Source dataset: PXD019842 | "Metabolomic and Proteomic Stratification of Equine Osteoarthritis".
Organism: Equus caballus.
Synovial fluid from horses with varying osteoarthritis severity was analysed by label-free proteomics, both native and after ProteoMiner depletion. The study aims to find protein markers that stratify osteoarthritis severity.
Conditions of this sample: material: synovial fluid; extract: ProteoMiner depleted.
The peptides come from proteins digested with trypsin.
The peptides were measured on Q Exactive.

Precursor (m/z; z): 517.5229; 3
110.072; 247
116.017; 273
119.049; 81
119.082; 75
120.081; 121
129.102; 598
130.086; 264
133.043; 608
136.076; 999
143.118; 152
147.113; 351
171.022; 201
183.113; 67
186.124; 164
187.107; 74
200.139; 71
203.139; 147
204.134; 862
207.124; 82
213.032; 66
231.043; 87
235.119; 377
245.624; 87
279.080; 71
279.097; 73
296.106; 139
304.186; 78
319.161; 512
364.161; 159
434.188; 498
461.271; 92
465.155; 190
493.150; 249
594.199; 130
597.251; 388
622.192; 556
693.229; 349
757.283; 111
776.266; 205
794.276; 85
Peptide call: C(+39.99)DPHEATC(+57.02)YDDGK
Match confidence: 70%
Also possible: something unlisted (30%)
Precursor neutral mass: 1549.547 Da
Identified fragments: 110.07 is imm(H); 116.02 is a_1; 129.10 is y_1-H2O; 130.09 is y_1-NH3; 133.04 is imm(C(cam)); 136.08 is imm(Y); 147.11 is y_1; 186.12 is y_2-H2O; 187.11 is y_2-NH3; 204.13 is y_2; 207.12 is internal-PH-CO; 231.04 is a_2; 235.12 is internal-PH; 279.10 is internal-YD; 319.16 is y_3; 364.16 is internal-PHE; 434.19 is y_4; 465.16 is a_4; 493.15 is b_4; 594.20 is a_5; 597.25 is y_5; 622.19 is b_5; 693.23 is b_6; 757.28 is y_6; 776.27 is b_7-H2O; 794.28 is b_7